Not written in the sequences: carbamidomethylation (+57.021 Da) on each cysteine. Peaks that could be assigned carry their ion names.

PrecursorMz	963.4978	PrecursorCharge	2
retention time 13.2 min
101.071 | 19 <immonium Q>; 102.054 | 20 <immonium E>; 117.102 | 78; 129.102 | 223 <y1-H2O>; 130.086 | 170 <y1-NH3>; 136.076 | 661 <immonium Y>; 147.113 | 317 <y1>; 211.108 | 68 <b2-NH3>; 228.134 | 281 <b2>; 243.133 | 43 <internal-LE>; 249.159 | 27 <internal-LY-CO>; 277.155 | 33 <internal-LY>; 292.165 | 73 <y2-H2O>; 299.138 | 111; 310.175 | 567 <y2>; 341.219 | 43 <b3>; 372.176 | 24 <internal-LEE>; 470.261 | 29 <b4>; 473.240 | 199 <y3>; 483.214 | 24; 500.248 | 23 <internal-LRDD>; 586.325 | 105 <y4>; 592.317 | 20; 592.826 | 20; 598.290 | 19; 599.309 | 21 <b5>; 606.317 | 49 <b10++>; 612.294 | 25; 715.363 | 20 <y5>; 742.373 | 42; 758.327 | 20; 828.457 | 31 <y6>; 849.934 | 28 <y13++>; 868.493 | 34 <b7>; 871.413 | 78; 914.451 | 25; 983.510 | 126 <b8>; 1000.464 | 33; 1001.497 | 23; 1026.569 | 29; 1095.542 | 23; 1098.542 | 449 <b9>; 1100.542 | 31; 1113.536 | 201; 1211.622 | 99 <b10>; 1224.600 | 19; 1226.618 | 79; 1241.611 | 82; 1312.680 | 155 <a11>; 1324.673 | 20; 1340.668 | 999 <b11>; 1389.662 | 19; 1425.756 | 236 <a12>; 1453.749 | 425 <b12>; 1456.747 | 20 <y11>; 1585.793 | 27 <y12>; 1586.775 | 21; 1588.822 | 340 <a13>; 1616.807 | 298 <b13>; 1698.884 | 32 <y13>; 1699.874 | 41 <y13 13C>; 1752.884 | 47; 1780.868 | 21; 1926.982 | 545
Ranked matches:
1. VQLEELRDDLELYYK: 99%
Modified residues: none; Elemental formula: C87H136N20O29; Monoisotopic mass: 1924.9782 Da; Error: +1.5 ppm; Cleavages seen: 12 of 14; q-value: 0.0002; Residues the ladder does not order: V1-Q2, L6-R7

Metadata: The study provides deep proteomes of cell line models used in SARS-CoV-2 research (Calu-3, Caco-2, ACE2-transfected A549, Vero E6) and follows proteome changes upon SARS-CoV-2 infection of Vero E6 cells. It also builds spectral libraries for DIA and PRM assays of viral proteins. Sample details: material: cells. Proteins were proteolysed with trypsin. MS/MS acquired on Orbitrap Fusion Lumos.